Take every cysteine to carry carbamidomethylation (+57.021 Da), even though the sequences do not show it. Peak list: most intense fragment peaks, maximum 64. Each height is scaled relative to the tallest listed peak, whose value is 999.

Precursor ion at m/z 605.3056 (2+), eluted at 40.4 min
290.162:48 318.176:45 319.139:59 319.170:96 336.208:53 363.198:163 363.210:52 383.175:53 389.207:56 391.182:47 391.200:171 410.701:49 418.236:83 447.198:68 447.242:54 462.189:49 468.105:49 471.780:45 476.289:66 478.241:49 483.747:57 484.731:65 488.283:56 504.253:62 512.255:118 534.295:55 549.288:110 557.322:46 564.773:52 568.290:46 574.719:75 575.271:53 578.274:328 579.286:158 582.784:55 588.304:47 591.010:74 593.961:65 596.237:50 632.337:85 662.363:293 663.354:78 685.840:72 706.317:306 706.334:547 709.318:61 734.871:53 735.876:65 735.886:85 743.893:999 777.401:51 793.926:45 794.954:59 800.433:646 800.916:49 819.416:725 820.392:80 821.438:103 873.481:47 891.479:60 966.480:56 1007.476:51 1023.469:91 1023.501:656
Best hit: SVGFLQCVGSR
Estimated probability: 99%
Modified residues: only the fixed ones
Chemical formula: C51H84N16O16S
Theoretical neutral mass: 1208.5972 Da
Precursor mass error: -0.5 ppm
Bond coverage: 7 of 10
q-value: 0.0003
Source protein: CoB--CoM heterodisulfide reductase iron-sulfur subunit A (NEF87_002030, A0ABY6HQG4)
Organism: Candidatus Lokiarchaeum
Measured neutral mass: 1208.597 Da
Order taken from the database: S1-V2, G9-R11
Assignments:
  819.416 y7
  1023.501 y9
  706.334 y6
  578.274 y5
  391.200 b4
  512.255 y9(2+)
  319.170 y3
  632.337 b6
  418.236 y4
  483.747 y8(2+)
  966.480 y8

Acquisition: The sample analysed here came from Candidatus Lokiarchaeum ossiferum. Sample conditions: material: formaldehyde-crosslinked cell lysate; treatment: IgG beads (control); extract: immunoprecipitation, on-bead digest. Enzymatic digestion was performed using trypsin. Tandem mass spectra were obtained on timsTOF HT.